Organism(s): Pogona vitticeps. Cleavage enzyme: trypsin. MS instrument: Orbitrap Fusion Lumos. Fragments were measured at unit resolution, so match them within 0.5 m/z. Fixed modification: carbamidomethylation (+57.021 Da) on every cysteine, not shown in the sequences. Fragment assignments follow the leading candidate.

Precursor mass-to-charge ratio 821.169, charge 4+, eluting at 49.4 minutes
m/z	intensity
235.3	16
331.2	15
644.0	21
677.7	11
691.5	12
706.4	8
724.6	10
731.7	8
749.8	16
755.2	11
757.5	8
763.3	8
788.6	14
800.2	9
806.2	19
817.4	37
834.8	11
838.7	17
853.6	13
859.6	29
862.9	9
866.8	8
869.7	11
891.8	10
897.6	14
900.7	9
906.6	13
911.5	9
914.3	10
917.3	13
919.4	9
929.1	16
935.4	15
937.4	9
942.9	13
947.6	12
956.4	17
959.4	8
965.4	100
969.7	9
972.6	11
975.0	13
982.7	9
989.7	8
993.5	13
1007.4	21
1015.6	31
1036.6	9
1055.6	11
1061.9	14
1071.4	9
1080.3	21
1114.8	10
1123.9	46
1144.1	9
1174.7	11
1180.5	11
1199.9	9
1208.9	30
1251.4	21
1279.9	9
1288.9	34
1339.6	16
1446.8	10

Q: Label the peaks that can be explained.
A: y6 = 691.5; y8 +QK = 947.6; y10 +NI = 1174.7; y18++ = 965.4; y18+++ = 644.0; y19++ +T = 1015.6; y20++ +E = 1080.3; y21++ +S = 1123.9; y22++ +L = 1180.5; y23++ +G = 1208.9; y24++ +C = 1288.9; y24+++ = 859.6; y26+++ +NI = 935.4; b6 = 706.4; b9 +CGL = 1036.6; b17++ = 911.5; b26+++ = 917.3; b18-H2O++ = 959.4; y19+++ or b12++ = 677.7

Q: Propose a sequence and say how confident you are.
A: VYSENICGLSETPGVSKNTANIQKTGIICK
Est. probability: 99%
Could also be: none close

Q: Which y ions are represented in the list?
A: y6, y8, y10, y18, y19, y20, y21, y22, y23, y24 and y26.

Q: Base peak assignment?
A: The peak at m/z 965.4 comes from y18++, that is, the last 18 residues (PGVSKNTANIQKTGIICK), charge 2+.

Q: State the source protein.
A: Myosin-binding protein C, fast-type isoform X1 (MYBPC2, A0A6J0UT60), residues 1008 to 1037.

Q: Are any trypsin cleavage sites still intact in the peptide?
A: Missed cleavage count: 2; located after K17 and K24.